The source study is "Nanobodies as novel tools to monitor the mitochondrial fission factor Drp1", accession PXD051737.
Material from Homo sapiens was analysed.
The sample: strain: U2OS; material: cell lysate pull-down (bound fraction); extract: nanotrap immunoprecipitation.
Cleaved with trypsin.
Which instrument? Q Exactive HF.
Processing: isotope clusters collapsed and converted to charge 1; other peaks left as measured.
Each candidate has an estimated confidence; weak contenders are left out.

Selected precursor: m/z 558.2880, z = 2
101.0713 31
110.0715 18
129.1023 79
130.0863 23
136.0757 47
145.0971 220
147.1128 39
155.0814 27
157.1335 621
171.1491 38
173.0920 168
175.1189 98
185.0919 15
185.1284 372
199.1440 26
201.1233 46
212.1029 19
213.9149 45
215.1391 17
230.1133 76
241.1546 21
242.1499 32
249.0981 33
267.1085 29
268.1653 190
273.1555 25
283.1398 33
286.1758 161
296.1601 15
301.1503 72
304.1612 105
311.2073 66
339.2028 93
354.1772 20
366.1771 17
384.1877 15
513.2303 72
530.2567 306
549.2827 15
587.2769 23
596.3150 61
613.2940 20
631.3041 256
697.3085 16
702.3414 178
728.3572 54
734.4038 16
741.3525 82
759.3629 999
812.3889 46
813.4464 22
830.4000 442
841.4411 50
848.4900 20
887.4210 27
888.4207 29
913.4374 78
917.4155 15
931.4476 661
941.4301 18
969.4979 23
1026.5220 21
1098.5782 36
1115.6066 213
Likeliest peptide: AITAGATPEER
Reliability: 0.99
PTMs: none
Precursor mass error: -0.4 ppm
Matched intensity: 80%
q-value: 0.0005
Protein match: Oxysterol-binding protein-related protein 10 (OSBPL10, Q9BXB5)
Observed mass: 1114.561 Da
Peptide ends: one end was not made by the enzyme
Ion assignments: 145.0971 -> int TA-CO, 155.0814 -> int TA-H2O, 157.1335 -> a2, 173.0920 -> int TA, 175.1189 -> y1, 185.1284 -> b2, 212.1029 -> int TAG-H2O, 215.1391 -> int IT, 230.1133 -> int TAG, 268.1653 -> b3-H2O, 286.1758 -> b3, 301.1503 -> int TAGA, 304.1612 -> y2, 339.2028 -> b4-H2O, 513.2303 -> y4-NH3, 530.2567 -> y4, 549.2827 -> p-H2O++, 613.2940 -> y5-H2O, 631.3041 -> y5, 702.3414 -> y6, 741.3525 -> y7-H2O, 759.3629 -> y7, 812.3889 -> y8-H2O, 830.4000 -> y8, 913.4374 -> y9-H2O, 931.4476 -> y9, 1026.5220 -> y10-H2O